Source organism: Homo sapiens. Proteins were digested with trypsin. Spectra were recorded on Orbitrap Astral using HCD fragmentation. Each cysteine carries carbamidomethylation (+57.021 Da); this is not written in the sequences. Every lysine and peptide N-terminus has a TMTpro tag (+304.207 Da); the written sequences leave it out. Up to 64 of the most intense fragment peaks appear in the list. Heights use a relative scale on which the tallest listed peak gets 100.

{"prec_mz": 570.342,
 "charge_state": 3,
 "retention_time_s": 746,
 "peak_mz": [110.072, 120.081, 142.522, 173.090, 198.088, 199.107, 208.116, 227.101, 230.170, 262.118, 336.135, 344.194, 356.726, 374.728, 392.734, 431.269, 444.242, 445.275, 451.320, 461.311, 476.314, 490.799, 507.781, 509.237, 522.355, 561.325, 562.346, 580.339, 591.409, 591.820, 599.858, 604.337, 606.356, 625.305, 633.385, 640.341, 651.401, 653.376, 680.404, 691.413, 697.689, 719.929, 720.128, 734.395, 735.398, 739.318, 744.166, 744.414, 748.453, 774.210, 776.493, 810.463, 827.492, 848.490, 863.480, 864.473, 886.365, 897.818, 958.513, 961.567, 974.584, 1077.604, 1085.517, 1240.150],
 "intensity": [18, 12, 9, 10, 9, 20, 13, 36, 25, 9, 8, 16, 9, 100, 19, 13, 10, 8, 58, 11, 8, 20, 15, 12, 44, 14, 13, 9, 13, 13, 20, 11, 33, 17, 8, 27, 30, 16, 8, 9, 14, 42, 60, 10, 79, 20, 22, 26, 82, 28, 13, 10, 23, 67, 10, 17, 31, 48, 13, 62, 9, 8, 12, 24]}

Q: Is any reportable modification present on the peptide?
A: Nope.

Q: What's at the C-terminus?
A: K, lysine.

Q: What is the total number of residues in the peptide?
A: Peptide length = 10 residues.

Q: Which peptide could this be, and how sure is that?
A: GLMELLPEAK
P(correct): 99%
Runners-up: -

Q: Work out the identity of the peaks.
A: y4^2 374.728, y5^2 431.269, y1 451.320, y2 522.355, b3 606.356, y3-18 633.385, y3 651.401, b4 735.398, y4 748.453, b5 848.490, b6 961.567

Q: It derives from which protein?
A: ADP-ribosylhydrolase ARH1 (ADPRH, P54922), residues 194 to 203.

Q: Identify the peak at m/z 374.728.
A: At m/z 374.728 the ion is y4^2, which denotes the last 4 residues (PEAK), charge 2+.